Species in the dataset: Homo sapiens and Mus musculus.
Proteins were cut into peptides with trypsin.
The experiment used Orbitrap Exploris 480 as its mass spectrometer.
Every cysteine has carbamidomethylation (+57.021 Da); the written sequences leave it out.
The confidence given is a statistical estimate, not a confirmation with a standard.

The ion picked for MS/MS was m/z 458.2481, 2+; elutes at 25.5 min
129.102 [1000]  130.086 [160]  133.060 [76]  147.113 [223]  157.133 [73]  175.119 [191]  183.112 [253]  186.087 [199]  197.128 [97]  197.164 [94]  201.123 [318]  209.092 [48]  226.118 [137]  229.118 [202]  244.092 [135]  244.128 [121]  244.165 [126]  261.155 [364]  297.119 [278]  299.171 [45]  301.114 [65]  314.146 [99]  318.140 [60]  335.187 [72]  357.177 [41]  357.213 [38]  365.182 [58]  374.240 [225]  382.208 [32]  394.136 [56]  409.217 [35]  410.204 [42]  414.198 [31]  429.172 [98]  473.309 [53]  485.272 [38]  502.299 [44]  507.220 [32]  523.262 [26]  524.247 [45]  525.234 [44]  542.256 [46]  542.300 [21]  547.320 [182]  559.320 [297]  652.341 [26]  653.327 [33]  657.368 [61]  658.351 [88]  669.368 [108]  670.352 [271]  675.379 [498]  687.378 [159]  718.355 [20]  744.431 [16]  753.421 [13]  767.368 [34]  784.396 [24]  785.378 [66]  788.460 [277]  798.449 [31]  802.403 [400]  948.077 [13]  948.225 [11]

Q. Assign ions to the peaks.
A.
147.113  y1+
261.155  y2+
374.240  y3+
502.299  y4+
559.320  y5+
687.378  y6+
802.403  y7+
229.118  b2+
357.177  b3+
414.198  b4+
542.256  b5+
129.102  y1-H2O+
130.086  y1-NH3+
244.128  y2-NH3+
357.213  y3-NH3+
485.272  y4-NH3+
670.352  y6-NH3+
784.396  y7-H2O+
785.378  y7-NH3+
524.247  b5-H2O+
525.234  b5-NH3+
201.123  a2+
299.171  int(GQL)
301.114  int(DQG)
314.146  int(QGQ)
429.172  int(DQGQ)

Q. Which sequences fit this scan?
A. LDQGQLNK (confident)

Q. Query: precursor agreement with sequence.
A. The m/z calculates to 458.2483, so the error is -0.5 ppm.

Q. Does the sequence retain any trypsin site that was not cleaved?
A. No.

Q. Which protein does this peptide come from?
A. Clathrin heavy chain 2 (CLTCL1, P53675, Homo sapiens), residues 422 to 429; number of other genes with the same peptide: 3.